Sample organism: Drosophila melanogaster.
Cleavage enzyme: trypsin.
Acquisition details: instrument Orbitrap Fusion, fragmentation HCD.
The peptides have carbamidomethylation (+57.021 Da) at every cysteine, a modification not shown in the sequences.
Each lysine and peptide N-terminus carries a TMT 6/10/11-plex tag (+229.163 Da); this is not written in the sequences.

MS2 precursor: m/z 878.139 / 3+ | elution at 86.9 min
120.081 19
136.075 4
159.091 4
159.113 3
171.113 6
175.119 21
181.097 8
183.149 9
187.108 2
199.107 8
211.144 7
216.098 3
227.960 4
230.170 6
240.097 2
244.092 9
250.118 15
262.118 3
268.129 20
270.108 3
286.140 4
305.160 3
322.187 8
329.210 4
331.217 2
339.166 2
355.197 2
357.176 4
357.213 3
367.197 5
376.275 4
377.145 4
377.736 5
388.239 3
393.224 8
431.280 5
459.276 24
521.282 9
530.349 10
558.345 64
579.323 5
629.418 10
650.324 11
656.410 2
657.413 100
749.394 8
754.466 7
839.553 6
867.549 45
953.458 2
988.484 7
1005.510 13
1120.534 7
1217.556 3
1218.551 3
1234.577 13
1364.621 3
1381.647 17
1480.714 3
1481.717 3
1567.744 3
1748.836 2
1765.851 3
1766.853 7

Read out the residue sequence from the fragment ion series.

Precursor record: m/z 878.139 | charge 3+ | neutral mass 2631.395 Da.

With water plus a proton (19.018) as the starting point, the y ladder from the C-terminus reads:
y1 175.119: +156.101 = R
y2 322.187: +147.068 = F
y3 393.224: +71.037 = A
y4 521.282: +128.058 = Q
y5 650.324: +129.042 = E
y6 749.394: +99.070 = V
y8 1005.510: +256.116 = a gap consistent with Q + Q
y9 1120.534: +115.024 = D
y10 1234.577: +114.043 = N
y11 1381.647: +147.070 = F
y12 1480.714: +99.067 = V
y13 1567.744: +87.030 = S
y15 1765.851: +198.107 = possibly P + T (order not shown)
End of the y ladder to MH+: 866.55 = a gap, not read here

b ions read from the N-terminal end; the starting point is a proton (1.007):
b1 331.217: +330.210 = T with the terminal +229.16
b2 388.239: +57.022 = G
b3 459.276: +71.037 = A
b4 558.345: +99.069 = V
b5 657.413: +99.068 = V
b6 754.466: +97.053 = P
b7 867.549: +113.083 = L/I

Together the steps give TGAVVPL{198.107}SVFND{256.116}VEQAFR, with each open stretch written as its mass. Mass does not tell L from I, so L stands for either.

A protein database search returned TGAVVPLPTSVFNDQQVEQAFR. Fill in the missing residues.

The gap of 198.107 is PT, calculated 198.100.
The gap of 256.116 is QQ, calculated 256.117.
Peptide mass: 2631.386 Da (calculated).

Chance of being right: 0.99
Assignments: y(1) = 175.119 | y(2) = 322.187 | y(3) = 393.224 | y(4) = 521.282 | y(5) = 650.324 | y(6) = 749.394 | y(8) = 1005.510 | y(9) = 1120.534 | y(10) = 1234.577 | y(11) = 1381.647 | y(12) = 1480.714 | y(13) = 1567.744 | y(15) = 1765.851 | b(1) = 331.217 | b(2) = 388.239 | b(3) = 459.276 | b(4) = 558.345 | b(5) = 657.413 | b(6) = 754.466 | b(7) = 867.549 | y(2)-NH3 = 305.160 | y(10)-NH3 = 1217.556 | y(11)-NH3 = 1364.621 | y(15)-NH3 = 1748.836 | a(3) = 431.280 | a(4) = 530.349 | a(5) = 629.418 | a(7) = 839.553 | int. SV-CO = 159.113 | int. AV = 171.113 | int. PT-H2O = 181.097 | int. PL-CO = 183.149 | int. SV = 187.108 | int. PT = 199.107 | int. PL = 211.144 | int. DQ-CO = 216.098 | int. DQ = 244.092 | int. FN = 262.118 | int. PTS-H2O = 268.129 | int. PTS = 286.140 | int. QVE-H2O = 339.166 | int. QVE = 357.176 | int. FND = 377.145 | F immonium = 120.081 | intact tag = 230.170 | y(10)-NH3 13C = 1218.551 | y(12) 13C = 1481.717